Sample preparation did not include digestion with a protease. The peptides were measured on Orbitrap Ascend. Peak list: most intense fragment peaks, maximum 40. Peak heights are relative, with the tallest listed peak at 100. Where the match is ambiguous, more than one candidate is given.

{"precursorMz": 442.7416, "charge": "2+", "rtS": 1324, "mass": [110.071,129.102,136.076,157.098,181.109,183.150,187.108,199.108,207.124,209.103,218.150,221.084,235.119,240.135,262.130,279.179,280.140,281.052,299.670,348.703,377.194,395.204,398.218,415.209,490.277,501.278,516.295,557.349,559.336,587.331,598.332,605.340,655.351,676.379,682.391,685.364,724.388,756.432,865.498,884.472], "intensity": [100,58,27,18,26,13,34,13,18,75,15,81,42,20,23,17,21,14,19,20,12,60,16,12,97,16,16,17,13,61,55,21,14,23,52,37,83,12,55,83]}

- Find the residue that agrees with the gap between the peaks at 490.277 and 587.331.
  The interval measures 97.054 and matches proline (P), residue mass 97.053.

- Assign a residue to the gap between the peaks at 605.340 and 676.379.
  Measured gap 71.039 versus residue mass 71.037: a match to alanine (A).

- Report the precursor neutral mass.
  With 1.00728 as the proton mass, (m/z − 1.00728) × 2 = 883.469 Da.

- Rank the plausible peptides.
  HAAPLPHAA - very high, 99%

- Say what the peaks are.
  110.071	H immonium
181.109	a2+
207.124	internal PH-CO
209.103	b2+
235.119	internal PH
240.135	internal AAP
262.130	b3-H2O+
280.140	b3+
377.194	b4+
395.204	y4+
398.218	b8++
490.277	b5+
516.295	internal PLPHA
559.336	a6+
587.331	b6+
605.340	y6+
676.379	y7+
724.388	b7+
884.472	precursor+